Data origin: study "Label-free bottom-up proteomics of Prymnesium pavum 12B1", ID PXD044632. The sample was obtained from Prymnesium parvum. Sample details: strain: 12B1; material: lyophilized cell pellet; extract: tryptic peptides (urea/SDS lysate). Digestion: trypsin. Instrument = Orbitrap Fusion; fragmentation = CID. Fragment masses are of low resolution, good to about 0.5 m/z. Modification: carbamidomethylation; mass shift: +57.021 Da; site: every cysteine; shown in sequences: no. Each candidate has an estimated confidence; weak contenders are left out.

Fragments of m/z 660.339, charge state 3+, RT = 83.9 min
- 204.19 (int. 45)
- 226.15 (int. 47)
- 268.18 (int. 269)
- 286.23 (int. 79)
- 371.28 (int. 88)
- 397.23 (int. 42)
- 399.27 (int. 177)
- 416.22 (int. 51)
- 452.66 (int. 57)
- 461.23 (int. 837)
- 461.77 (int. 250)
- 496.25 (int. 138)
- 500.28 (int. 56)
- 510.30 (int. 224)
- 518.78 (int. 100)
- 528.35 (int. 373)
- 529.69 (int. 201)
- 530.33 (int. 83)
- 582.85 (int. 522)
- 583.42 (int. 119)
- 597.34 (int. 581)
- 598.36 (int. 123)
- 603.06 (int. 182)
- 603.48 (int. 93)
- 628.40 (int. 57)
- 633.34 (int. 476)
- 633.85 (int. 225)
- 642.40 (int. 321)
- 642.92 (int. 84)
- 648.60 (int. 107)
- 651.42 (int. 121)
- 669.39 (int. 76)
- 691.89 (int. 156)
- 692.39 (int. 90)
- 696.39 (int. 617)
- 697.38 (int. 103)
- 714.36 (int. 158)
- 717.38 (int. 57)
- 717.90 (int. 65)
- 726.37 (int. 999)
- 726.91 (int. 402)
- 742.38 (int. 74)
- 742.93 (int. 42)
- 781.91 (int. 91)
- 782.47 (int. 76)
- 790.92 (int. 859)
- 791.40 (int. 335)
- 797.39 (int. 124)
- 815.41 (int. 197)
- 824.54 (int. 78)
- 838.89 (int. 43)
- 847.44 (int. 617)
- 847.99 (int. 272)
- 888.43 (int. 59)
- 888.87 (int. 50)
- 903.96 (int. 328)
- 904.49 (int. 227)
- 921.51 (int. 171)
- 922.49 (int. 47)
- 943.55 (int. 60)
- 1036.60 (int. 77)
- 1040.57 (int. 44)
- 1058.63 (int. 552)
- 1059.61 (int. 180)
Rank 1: ATILEWTKDPQVTYEGK - 99%
Modified residues: none
Calculated monoisotopic mass: 1978.0048 Da
Share of listed intensity explained: 74%
Taxon: Prymnesium parvum
Neutral mass: 1977.995 Da
Residues whose order the peaks leave open: A1-T2, Y14-E15, G16-K17
Marked peaks:
y2	204.19
b3-H2O	268.18
b3	286.23
a4	371.28
b4	399.27
y8++	461.23
y4	496.25
y9++	518.78
b5	528.35
b9++	529.69
y10++	582.85
y5	597.34
y5 iso1	598.36
y15+++	603.06
y11++	633.34
b11++	642.40
b12++	691.89
y6	696.39
y6 iso1	697.38
b6	714.36
y12-H2O++	717.38
y12++	726.37
b13++	742.38
y13-H2O++	781.91
y13++	790.92
b7-H2O	797.39
y7	824.54
y14++	847.44
b15++	888.43
y15++	903.96
y8	921.51
y8 iso1	922.49
b8	943.55
y9	1036.60
b9-H2O	1040.57
b9	1058.63
b9 iso1	1059.61